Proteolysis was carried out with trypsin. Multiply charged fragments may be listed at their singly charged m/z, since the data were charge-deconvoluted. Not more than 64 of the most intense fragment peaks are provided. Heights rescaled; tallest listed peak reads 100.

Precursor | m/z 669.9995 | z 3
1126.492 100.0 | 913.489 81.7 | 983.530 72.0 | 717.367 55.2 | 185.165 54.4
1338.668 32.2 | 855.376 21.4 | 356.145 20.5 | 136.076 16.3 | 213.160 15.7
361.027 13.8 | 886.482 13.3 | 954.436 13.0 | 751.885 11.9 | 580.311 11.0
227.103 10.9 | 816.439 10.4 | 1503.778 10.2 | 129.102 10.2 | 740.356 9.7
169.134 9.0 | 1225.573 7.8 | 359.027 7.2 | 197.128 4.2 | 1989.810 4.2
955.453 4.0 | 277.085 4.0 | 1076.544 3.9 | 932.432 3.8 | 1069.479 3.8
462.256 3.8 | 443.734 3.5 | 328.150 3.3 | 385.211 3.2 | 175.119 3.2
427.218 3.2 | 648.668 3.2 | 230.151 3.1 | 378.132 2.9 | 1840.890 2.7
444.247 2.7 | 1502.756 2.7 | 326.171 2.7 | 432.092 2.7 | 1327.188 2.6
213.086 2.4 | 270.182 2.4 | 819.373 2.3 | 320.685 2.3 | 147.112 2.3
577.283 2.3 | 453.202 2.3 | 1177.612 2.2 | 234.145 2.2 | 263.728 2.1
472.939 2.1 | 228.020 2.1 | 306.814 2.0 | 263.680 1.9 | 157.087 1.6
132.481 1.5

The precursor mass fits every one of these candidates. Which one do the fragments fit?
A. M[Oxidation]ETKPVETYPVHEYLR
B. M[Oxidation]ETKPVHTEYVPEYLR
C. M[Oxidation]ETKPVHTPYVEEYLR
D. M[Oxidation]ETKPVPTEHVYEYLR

A, sequence M[Oxidation]ETKPVETYPVHEYLR. b and y ions matched to peaks: 12 for A, 7 for B, 6 for C and 6 for D.

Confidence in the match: 99%
Assignments: 136.076 -> imm. Y | 175.119 -> y1 | 213.086 -> b2-CH4SO | 277.085 -> b2 | 326.171 -> internal-PVE | 378.132 -> b3 | 427.218 -> internal-PVET | 580.311 -> y4 | 648.668 -> p-CH4SO^3 | 717.367 -> y5 | 751.885 -> y12^2 | 816.439 -> y6 | 913.489 -> y7 | 932.432 -> b8 | 1076.544 -> y8 | 1177.612 -> y9 | 1502.756 -> y12